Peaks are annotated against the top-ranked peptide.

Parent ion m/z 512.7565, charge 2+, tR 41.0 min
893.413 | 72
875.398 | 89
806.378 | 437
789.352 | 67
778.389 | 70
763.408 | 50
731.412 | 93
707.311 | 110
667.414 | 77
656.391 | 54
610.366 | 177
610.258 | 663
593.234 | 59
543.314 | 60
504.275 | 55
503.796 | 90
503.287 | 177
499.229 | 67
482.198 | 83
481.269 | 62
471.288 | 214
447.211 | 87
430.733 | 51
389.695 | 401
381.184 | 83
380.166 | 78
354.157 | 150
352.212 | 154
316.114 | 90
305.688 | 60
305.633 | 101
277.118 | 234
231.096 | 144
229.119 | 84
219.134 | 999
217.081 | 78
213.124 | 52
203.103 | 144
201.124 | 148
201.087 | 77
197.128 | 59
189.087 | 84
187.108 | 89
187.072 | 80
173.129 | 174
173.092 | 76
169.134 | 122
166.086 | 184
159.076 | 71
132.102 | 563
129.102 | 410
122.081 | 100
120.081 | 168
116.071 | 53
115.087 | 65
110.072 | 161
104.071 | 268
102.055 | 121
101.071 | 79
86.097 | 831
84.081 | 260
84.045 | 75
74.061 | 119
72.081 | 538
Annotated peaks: y1 at 132.102 | y2 at 219.134 | y5 at 543.314 | b2 at 231.096 | b4 at 482.198 | b5 at 610.258 | b5 2+ at 305.633 | b6 at 707.311 | b6 2+ at 354.157 | b7 at 806.378 | b8 at 893.413 | b8 2+ at 447.211 | y2-H2O at 201.124 | b5-NH3 at 593.234 | b7-NH3 at 789.352 | b8-H2O at 875.398 | a1 at 74.061 | a2 at 203.103 | a7 at 778.389 | int. PV-CO at 169.134 | int. VS at 187.108 | int. PV at 197.128 | int. NHQ at 380.166 | immonium V at 72.081 | immonium E-H2O at 84.045 | immonium L/I at 86.097 | immonium Q at 101.071 | immonium E at 102.055 | immonium H at 110.072
Assignment: TENHQPVSL 0.99
Calculated mass: 1023.4985 Da
Precursor error: -0.1 ppm
Matched intensity: 59%
From protein: Zinc finger protein 75A (ZNF75A, Q96N20)
Position in protein: 78-86
Precursor neutral mass: 1023.498 Da
Order not shown by the fragments: T1-E2, N3-H4

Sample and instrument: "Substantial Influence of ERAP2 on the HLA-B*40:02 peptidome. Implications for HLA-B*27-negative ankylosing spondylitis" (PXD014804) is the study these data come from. The analysed material came from Homo sapiens. Experimental condition: strain: HMy2.C1R transfected with HLA-B*40:02; material: B lymphoblastoid cells; extract: HLA class I-bound peptides (W6/32 immunoaffinity, acid elution). No digest: the peptides were measured without adding a protease. Instrument: Q Exactive (fragmentation by HCD).